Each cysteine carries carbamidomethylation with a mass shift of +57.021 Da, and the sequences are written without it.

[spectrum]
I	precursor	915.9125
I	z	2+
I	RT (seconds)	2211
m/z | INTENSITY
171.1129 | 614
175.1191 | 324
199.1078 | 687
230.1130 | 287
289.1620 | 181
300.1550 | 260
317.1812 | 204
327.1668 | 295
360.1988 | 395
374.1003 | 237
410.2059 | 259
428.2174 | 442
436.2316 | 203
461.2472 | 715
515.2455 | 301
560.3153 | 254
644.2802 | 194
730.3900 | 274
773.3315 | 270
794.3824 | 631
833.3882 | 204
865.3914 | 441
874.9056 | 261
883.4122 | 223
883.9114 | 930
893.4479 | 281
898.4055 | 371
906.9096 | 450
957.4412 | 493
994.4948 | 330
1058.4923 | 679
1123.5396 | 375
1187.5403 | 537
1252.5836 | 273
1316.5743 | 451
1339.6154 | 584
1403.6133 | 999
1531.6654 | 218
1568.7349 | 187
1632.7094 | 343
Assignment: TPTQSEETYSM[+15.9949]VTANR
Assignment confidence: 0.99
Precursor mass error: +0.2 ppm | Matched intensity: 86% | Cleavages seen: 14 of 15 | Specificity: one end was not made by the enzyme | Stretches of unproven order: S10-M11
Peak assignments: 171.1129: a2; 175.1191: y1; 199.1078: b2; 230.1130: internal TQ; 289.1620: y2; 300.1550: b3; 327.1668: internal PTQ; 360.1988: y3; 410.2059: b4-H2O; 428.2174: b4; 461.2472: y4; 515.2455: b5; 560.3153: y5; 773.3315: b7; 794.3824: y7; 833.3882: y15-CH4SO++; 865.3914: y15++; 883.9114: precursor-CH4SO++; 893.4479: y8-CH4SO; 906.9096: precursor-H2O++; 957.4412: y8; 994.4948: y9-CH4SO; 1058.4923: y9; 1123.5396: y10-CH4SO; 1187.5403: y10; 1252.5836: y11-CH4SO; 1316.5743: y11; 1339.6154: y12-CH4SO; 1403.6133: y12; 1531.6654: y13; 1632.7094: y14

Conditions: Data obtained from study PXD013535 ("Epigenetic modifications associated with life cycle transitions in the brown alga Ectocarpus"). Biological source: Ectocarpus siliculosus. Protease used: trypsin. Fragmentation was carried out by HCD, with Q Exactive HF-X as the instrument.